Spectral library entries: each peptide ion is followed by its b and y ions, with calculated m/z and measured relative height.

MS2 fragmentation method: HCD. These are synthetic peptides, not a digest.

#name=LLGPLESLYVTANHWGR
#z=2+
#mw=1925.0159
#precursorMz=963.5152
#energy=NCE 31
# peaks
175.12;0.14 <y(1)>
227.18;0.13 <b(2)>
232.14;0.27 <y(2)>
284.20;0.05 <b(3)>
381.25;0.05 <b(4)>
418.22;0.21 <y(3)>
555.28;0.19 <y(4)>
623.38;0.10 <b(6)>
669.32;0.23 <y(5)>
710.41;0.05 <b(7)>
716.85;0.04 <y(12) 2+>
740.36;0.27 <y(6)>
773.39;0.04 <y(13) 2+>
821.92;0.26 <y(14) 2+>
841.41;1.00 <y(7)>
850.43;0.52 <y(15) 2+>
906.97;0.15 <y(16) 2+>
940.47;0.77 <y(8)>
1103.54;0.99 <y(9)>
1216.62;0.36 <y(10)>
1303.65;0.86 <y(11)>
1432.70;0.25 <y(12)>
1545.78;0.05 <y(13)>
1699.86;0.05 <y(15)>

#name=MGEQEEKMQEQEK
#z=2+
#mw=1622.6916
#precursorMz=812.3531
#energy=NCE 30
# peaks
147.11;0.43 <y(1)>
189.07;0.34 <b(2)>
276.16;0.48 <y(2)>
318.11;0.51 <b(3)>
404.21;0.33 <y(3)>
446.17;0.40 <b(4)>
533.26;0.42 <y(4)>
575.21;0.31 <b(5)>
653.80;0.46 <y(10) 2+>
661.32;0.39 <y(5)>
704.26;0.29 <b(6)>
718.32;0.46 <y(11) 2+>
739.30;0.10 <b(12) 2+>
746.83;1.00 <y(12) 2+>
792.36;0.98 <y(6)>
832.35;0.25 <b(7)>
920.45;0.92 <y(7)>
963.39;0.47 <b(8)>
1049.49;0.76 <y(8)>
1091.45;0.33 <b(9)>
1178.54;0.64 <y(9)>
1220.49;0.38 <b(10)>
1306.59;0.21 <y(10)>
1348.55;0.15 <b(11)>
1477.59;0.07 <b(12)>
1492.66;0.08 <y(12)>

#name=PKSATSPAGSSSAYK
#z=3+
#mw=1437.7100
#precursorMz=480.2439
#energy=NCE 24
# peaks
147.11;0.02 <y(1)>
226.15;0.04 <b(2)>
286.66;0.04 <b(6) 2+>
310.18;0.04 <y(2)>
321.66;0.03 <y(6) 2+>
335.18;0.21 <b(7) 2+>
370.70;0.21 <b(8) 2+>
434.21;1.00 <y(9) 2+>
442.73;0.04 <b(10) 2+>
468.25;0.16 <y(4)>
477.73;0.14 <y(10) 2+>
555.28;0.12 <y(5)>
572.30;0.37 <b(6)>
642.31;0.14 <y(6)>
671.34;0.04 <y(14) 2+>
699.33;0.82 <y(7)>
740.39;0.04 <b(8)>
770.37;0.28 <y(8)>
867.42;0.15 <y(9)>

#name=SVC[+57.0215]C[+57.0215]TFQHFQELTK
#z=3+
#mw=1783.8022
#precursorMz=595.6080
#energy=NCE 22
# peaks
187.11;0.12 <b(2)>
248.16;0.01 <y(2)>
347.14;0.03 <b(3)>
451.74;0.01 <y(7) 2+>
589.30;0.02 <y(9) 2+>
639.83;0.04 <y(10) 2+>
719.84;0.16 <y(11) 2+>
799.86;1.00 <y(12) 2+>
1177.60;0.01 <y(9)>

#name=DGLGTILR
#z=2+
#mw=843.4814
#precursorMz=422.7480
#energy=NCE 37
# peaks
173.06;0.11 <b(2)>
175.12;0.25 <y(1)>
288.20;0.12 <y(2)>
401.29;0.11 <y(3)>
502.33;0.17 <y(4)>
559.36;1.00 <y(5)>
672.44;0.08 <y(6)>

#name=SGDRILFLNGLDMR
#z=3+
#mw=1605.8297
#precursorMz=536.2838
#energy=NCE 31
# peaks
145.06;0.02 <b(2)>
175.12;0.12 <y(1)>
267.64;0.01 <y(4) 2+>
306.16;0.59 <y(2)>
321.68;0.05 <b(6) 2+>
353.17;0.02 <y(6) 2+>
395.22;0.07 <b(7) 2+>
416.19;0.07 <b(4)>
421.19;0.31 <y(3)>
451.76;0.03 <b(8) 2+>
529.27;0.15 <b(5)>
534.27;0.10 <y(4)>
537.29;0.03 <b(10) 2+>
591.29;0.51 <y(5)>
642.36;0.58 <b(6)>
705.33;0.75 <y(6)>
731.90;0.02 <y(12) 2+>
789.43;1.00 <b(7)>
818.42;0.15 <y(7)>
902.51;0.25 <b(8)>
965.49;0.05 <y(8)>
1016.55;0.01 <b(9)>
1073.57;0.02 <b(10)>